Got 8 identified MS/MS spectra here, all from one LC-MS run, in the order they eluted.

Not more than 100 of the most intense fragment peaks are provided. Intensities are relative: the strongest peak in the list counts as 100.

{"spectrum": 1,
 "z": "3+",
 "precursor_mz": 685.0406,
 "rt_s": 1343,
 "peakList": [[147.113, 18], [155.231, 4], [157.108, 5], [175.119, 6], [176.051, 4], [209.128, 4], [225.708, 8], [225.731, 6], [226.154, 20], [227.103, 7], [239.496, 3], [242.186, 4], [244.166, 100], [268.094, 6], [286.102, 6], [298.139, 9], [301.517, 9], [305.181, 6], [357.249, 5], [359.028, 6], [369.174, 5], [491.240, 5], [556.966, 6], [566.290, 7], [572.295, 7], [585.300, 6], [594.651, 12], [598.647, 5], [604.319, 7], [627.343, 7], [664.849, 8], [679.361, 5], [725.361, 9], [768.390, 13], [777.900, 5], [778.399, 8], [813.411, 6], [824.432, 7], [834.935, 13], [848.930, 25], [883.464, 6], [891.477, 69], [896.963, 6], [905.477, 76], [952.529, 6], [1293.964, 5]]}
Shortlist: {"RVAEETTRAEGKPEAALPK": 0.90}
Labelled peaks: 147.113: y1 | 226.154: y2-H2O | 227.103: internal PE | 244.166: y2 | 298.139: internal PEA | 357.249: y3 | 369.174: internal PEAA | 572.295: b10²⁺ | 585.300: b5 | 664.849: b12²⁺ | 679.361: parent-NH3³⁺ | 777.900: b14²⁺ | 778.399: b14²⁺+i | 813.411: b15²⁺ | 848.930: b16²⁺ | 896.963: b17-NH3²⁺ | 905.477: b17²⁺

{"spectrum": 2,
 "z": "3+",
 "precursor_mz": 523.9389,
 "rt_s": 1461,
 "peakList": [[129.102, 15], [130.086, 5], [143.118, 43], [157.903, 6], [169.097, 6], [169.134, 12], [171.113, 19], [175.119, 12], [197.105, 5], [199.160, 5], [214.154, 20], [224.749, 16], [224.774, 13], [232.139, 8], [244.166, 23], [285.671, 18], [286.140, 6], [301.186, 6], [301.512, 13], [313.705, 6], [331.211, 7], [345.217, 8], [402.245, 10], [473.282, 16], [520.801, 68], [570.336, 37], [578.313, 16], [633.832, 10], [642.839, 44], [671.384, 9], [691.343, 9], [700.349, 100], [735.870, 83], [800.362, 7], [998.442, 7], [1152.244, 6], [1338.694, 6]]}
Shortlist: {"VADEDGRGVTPAAVGR": 0.99}
Labelled peaks: 143.118: a2 | 169.097: internal PA | 171.113: b2 | 175.119: y1 | 232.139: y2 | 285.671: y6²⁺ | 286.140: b3 | 331.211: y3 | 402.245: y4 | 473.282: y5 | 520.801: y11²⁺ | 570.336: y6 | 578.313: y12²⁺ | 633.832: y13-H2O²⁺ | 642.839: y13²⁺ | 671.384: y7 | 691.343: y14-H2O²⁺ | 700.349: y14²⁺ | 735.870: y15²⁺ | 800.362: b8

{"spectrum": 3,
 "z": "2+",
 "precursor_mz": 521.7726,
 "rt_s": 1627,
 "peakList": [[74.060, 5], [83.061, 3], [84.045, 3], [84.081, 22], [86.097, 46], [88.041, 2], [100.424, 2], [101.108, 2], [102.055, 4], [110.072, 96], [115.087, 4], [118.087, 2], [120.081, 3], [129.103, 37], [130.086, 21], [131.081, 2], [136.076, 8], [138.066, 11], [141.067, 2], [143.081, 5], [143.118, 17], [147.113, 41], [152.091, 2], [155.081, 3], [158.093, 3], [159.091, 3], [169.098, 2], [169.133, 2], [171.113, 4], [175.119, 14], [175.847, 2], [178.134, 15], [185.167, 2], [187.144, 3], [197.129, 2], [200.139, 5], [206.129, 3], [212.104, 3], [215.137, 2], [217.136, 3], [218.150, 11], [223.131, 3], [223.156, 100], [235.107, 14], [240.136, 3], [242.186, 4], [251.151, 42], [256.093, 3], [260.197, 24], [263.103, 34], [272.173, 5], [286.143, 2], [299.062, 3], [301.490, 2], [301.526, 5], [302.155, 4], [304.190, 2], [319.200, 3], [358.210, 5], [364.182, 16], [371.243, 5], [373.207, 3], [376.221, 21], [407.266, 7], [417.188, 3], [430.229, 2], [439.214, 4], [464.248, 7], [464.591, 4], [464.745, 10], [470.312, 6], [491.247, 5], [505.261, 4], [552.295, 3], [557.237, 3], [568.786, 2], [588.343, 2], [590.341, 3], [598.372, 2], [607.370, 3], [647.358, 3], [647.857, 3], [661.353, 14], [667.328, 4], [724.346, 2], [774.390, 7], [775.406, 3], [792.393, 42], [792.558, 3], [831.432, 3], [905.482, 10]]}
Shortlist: {"HIMGLDGTAK": 0.99}
Labelled peaks: 74.060: imm T | 84.081: imm K-NH3 | 86.097: imm L/I | 88.041: imm D | 101.108: imm K | 110.072: imm H | 129.103: y1-H2O | 130.086: y1-NH3 | 143.118: internal GL-CO | 147.113: y1 | 171.113: internal GL | 200.139: y2-H2O | 218.150: y2 | 223.156: a2 | 251.151: b2 | 286.143: internal GLD | 302.155: internal IMG | 319.200: y3 | 358.210: y4-H2O | 364.182: b3-H2O | 376.221: y4 | 439.214: b4 | 491.247: y5 | 552.295: b5 | 661.353: y7 | 667.328: b6 | 724.346: b7 | 774.390: y8-H2O | 792.393: y8 | 905.482: y9

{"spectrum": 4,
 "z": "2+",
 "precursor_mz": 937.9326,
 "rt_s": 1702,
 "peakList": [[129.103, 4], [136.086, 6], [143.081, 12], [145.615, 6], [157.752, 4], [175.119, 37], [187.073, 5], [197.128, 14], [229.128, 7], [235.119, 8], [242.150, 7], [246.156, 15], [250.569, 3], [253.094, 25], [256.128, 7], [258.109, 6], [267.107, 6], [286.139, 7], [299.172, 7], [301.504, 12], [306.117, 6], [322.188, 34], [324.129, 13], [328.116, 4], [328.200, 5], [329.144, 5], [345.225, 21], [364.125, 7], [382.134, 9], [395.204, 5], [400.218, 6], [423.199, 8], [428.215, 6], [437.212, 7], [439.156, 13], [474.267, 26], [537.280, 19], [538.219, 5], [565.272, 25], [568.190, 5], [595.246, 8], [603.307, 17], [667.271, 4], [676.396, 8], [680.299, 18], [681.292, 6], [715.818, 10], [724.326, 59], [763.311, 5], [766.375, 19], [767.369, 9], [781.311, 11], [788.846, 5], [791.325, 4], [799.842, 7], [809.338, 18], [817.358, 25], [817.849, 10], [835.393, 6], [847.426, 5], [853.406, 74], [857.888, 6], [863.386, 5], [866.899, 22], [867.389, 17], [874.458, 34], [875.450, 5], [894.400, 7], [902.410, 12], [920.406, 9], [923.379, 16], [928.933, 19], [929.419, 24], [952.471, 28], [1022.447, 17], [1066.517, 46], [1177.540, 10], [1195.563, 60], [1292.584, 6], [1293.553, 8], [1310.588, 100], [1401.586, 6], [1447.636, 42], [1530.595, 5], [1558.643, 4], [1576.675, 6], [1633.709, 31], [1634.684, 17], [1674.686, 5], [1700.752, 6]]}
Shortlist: {"AAVGEHDENVSYEEVAR": 0.99}
Labelled peaks: 143.081: b2 | 175.119: y1 | 187.073: internal GE | 229.128: y2-NH3 | 242.150: b3 | 246.156: y2 | 253.094: internal HD | 267.107: internal EH | 286.139: internal VGE | 299.172: b4 | 306.117: internal GEH-H2O | 324.129: internal GEH | 328.200: y3-NH3 | 345.225: y3 | 364.125: internal EHD-H2O | 382.134: internal EHD | 400.218: a5 | 423.199: internal VGEH | 428.215: b5 | 439.156: internal GEHD | 474.267: y4 | 537.280: a6 | 565.272: b6 | 603.307: y5 | 680.299: b7 | 715.818: y12-NH3²⁺ | 724.326: y12²⁺ | 766.375: y6 | 788.846: y13²⁺ | 791.325: b8-H2O | 809.338: b8 | 817.358: y14²⁺ | 835.393: y7-H2O | 853.406: y7 | 857.888: y15-H2O²⁺ | 866.899: y15²⁺ | 902.410: y16²⁺ | 923.379: b9 | 928.933: parent-H2O²⁺ | 929.419: parent-NH3²⁺ | 952.471: y8 | 1022.447: b10 | 1066.517: y9 | 1177.540: y10-H2O | 1195.563: y10 | 1292.584: y11-H2O | 1293.553: y11-NH3 | 1310.588: y11 | 1401.586: b13 | 1447.636: y12 | 1576.675: y13 | 1633.709: y14 | 1700.752: b16

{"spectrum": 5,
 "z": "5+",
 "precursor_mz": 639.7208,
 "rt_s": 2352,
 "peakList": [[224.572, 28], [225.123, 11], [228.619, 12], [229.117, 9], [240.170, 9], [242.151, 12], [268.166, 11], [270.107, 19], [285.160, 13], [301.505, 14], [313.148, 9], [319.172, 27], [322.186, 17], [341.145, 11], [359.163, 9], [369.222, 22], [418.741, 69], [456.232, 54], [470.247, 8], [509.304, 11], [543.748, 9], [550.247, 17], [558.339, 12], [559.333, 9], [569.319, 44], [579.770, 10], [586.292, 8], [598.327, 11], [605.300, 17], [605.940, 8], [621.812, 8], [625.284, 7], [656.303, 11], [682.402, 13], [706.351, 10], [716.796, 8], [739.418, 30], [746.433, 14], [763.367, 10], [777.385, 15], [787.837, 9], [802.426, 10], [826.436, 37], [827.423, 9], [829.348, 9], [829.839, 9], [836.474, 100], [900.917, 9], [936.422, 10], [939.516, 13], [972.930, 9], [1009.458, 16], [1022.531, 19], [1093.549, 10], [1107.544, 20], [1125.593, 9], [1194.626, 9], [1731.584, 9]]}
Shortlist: {"LVGC[Carbamidomethyl]EPAGHGIETGEHAATLTAGEPGILHGSR": 0.90}
Labelled peaks: 228.619: y4²⁺ | 268.166: internal PGI | 285.160: y5²⁺ | 319.172: y3 | 341.145: internal GEPG | 418.741: y8²⁺ | 456.232: y4 | 470.247: y14³⁺ | 569.319: y5 | 656.303: b6 | 682.402: y6 | 739.418: y7 | 836.474: y8 | 1022.531: y10 | 1194.626: y12

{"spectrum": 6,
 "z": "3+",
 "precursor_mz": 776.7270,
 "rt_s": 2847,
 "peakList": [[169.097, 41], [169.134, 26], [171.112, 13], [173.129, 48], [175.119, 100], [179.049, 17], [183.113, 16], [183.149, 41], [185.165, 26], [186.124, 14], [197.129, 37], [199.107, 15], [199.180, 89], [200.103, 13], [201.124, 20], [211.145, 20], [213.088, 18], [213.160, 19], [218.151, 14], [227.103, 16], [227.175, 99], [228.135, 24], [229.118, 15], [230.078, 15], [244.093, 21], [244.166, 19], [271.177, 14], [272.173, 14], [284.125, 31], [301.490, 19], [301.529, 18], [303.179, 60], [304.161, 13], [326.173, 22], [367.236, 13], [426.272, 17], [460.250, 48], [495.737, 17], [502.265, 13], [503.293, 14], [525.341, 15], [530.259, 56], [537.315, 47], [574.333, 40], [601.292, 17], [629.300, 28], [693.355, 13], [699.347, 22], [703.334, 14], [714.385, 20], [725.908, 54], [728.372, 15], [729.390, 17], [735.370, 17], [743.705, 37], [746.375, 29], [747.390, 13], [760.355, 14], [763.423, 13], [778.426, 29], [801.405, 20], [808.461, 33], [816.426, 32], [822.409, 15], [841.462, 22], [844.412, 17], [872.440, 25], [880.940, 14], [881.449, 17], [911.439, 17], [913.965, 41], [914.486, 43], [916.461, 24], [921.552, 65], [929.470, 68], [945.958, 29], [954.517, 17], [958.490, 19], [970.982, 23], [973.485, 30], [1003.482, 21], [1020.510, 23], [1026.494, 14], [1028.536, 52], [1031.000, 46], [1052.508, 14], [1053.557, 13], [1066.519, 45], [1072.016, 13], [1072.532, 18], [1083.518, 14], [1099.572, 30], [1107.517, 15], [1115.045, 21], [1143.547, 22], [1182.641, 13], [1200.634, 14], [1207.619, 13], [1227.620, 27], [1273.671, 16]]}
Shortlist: {"VPADNAEFVGVRDVVGQDGLDR": 0.99}
Labelled peaks: 169.134: a2 | 175.119: y1 | 197.129: b2 | 460.250: y4 | 693.355: y13²⁺ | 703.334: y6 | 735.370: b14²⁺ | 760.355: y7 | 816.426: y15²⁺ | 872.440: y16-NH3²⁺ | 880.940: y16²⁺ | 881.449: y16²⁺+i | 916.461: y17²⁺ | 958.490: y9 | 973.485: y18²⁺ | 1031.000: y19²⁺ | 1066.519: y20²⁺ | 1115.045: y21²⁺
Probable second peptide in the scan: LLVGAAVGASPEALER (2+), giving 227.175: b2 | 304.161: y2 | 525.341: b6 | 801.405: y7 | 929.470: y9 | 1028.536: y10 | 1099.572: y11 | 1227.620: y13

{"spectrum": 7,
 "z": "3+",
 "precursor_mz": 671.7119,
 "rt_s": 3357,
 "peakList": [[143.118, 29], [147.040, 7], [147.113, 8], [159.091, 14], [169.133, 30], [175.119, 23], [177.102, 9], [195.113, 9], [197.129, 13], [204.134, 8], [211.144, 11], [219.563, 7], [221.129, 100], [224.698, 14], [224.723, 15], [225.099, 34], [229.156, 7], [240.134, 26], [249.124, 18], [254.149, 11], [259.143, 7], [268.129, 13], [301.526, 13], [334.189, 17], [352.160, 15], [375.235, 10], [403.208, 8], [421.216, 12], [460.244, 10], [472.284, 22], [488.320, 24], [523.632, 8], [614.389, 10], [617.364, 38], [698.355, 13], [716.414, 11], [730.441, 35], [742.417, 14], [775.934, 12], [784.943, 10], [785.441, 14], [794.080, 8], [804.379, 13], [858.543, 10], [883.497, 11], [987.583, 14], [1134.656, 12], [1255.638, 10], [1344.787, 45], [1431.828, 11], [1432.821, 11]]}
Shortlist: {"TFPVHSPIFEKIELVTR": 0.99}
Labelled peaks: 169.133: internal PV-CO | 175.119: y1 | 197.129: internal PV | 211.144: internal PI | 221.129: a2 | 225.099: internal HS | 249.124: b2 | 259.143: y2-NH3 | 334.189: internal PVH | 375.235: y3 | 488.320: y4 | 617.364: y5 | 716.414: y12²⁺ | 730.441: y6 | 775.934: y13-H2O²⁺ | 784.943: y13²⁺ | 785.441: y13²⁺+i | 858.543: y7 | 987.583: y8 | 1134.656: y9 | 1344.787: y11 | 1431.828: y12 | 1432.821: y12+i

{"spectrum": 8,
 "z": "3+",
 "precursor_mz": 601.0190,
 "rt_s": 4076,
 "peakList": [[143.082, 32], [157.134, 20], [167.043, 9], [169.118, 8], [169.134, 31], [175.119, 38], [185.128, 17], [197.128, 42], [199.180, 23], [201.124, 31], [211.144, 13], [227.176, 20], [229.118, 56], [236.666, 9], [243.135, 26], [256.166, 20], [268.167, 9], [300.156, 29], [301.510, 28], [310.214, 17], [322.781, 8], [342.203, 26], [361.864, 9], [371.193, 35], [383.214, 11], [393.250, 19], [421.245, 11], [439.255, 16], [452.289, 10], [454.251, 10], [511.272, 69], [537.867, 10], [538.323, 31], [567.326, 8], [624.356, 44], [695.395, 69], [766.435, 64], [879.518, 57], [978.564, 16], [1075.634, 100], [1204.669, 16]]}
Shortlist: {"AALDILEPVLAALGAAHR": 0.99}
Labelled peaks: 143.082: b2 | 157.134: internal AL-CO | 169.134: internal PV-CO | 175.119: y1 | 185.128: internal AL | 197.128: internal PV | 199.180: internal IL-CO | 201.124: internal LD-CO | 227.176: internal IL | 229.118: internal LD | 243.135: internal LE | 256.166: b3 | 300.156: internal ALD | 310.214: internal PVL | 342.203: internal LDI | 371.193: b4 | 383.214: y3 | 439.255: internal LEPV | 452.289: internal PVLAA | 454.251: y4 | 511.272: y5 | 538.323: y11²⁺ | 624.356: y6 | 695.395: y7 | 766.435: y8 | 879.518: y9 | 1075.634: y11 | 1204.669: y12

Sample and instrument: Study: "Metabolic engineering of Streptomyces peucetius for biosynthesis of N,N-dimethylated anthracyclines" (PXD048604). Species of origin: Streptomyces peucetius subsp. caesius. The industrial Streptomyces peucetius strain G001 was engineered with aclarubicin and rhodomycin pathway genes and a dnrS deletion to produce N,N-dimethylated anthracyclines. Label-free quantitative proteomics of the engineered strain MAG304, grown in E1 medium and harvested after 2, 3 or 4 days, was used to check whether the P450 DoxA is abundant enough. The proteins underwent trypsin digestion. Fragmentation by HCD; spectra measured on Q Exactive HF.